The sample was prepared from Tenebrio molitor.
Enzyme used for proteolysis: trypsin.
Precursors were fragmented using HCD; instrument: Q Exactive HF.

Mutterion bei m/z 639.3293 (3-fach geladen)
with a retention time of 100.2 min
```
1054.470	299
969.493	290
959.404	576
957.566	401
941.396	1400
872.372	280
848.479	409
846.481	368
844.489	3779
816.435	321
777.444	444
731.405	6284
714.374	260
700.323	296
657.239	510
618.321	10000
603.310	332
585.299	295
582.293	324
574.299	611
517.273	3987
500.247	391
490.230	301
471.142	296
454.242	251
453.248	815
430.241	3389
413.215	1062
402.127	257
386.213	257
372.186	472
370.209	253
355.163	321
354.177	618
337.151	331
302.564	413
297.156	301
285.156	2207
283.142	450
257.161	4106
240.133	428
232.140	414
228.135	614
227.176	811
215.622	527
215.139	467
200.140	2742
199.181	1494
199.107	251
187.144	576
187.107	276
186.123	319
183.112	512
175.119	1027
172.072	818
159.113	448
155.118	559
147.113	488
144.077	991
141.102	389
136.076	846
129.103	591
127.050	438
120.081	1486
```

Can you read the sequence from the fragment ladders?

For precursor m/z 639.3293 and charge 3+: neutral mass 1914.966 Da.

From a start of water plus a proton (19.018), the y ions read from the C-terminal end:
y1 175.119: +156.101 = R
y2 232.140: +57.021 = G
y4 430.241: +198.101 = a mass that would fit P + T
y5 517.273: +87.032 = S
y6 618.321: +101.048 = T
y7 731.405: +113.084 = L/I
y8 844.489: +113.084 = L/I
y9 957.566: +113.077 = L/I
From: last y ion; to: whole peptide (MH+); difference: 958.41 = a gap (residues unknown)

b ladder from the N-terminus, baseline proton = 1.007:
b1 172.072: +171.065 = N with the terminal +57.02
b2 285.156: +113.084 = L/I
b3 372.186: +87.030 = S
b5 585.299: +213.113 = a mass that would fit G + R, or N + V
b6 700.323: +115.024 = D
b8 872.372: +172.049 = a mass that would fit D + G
b9 959.404: +87.032 = S

Putting the steps together: [+57.0215]-NLS{213.113}D{172.049}SLLLTS{198.101}GR. This is not a full sequence. Each L may be isoleucine.

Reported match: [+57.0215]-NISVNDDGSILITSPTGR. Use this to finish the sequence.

The gap of 213.113 is VN, calculated 213.111.
The gap of 172.049 is DG, calculated 172.048.
The gap of 198.101 is PT, calculated 198.100.
Its calculated mass is 1914.965 Da, and the precursor gives 1914.966.

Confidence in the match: high, 90%
Fragment assignments: 175.119 y1 +R, 232.140 y2 +G, 430.241 y4 +PT, 215.622 y4++, 517.273 y5 +S, 618.321 y6 +T, 731.405 y7 +I, 844.489 y8 +L, 957.566 y9 +I, 172.072 b1 +[+57.0215]-N, 285.156 b2 +I, 372.186 b3 +S, 585.299 b5 +VN, 700.323 b6 +D, 872.372 b8 +DG, 959.404 b9 +S, 413.215 y4-NH3, 500.247 y5-NH3, 714.374 y7-NH3, 354.177 b3-H2O, 355.163 b3-NH3, 453.248 b4-H2O, 941.396 b9-H2O, 1054.470 b10-H2O, 144.077 a1, 257.161 a2, 159.113 internal-SV-CO, 187.107 internal-SV, 187.144 internal-IT-CO, 199.107 internal-PT, 199.181 internal-IL-CO, 215.139 internal-IT, 227.176 internal-IL, 402.127 internal-NDDG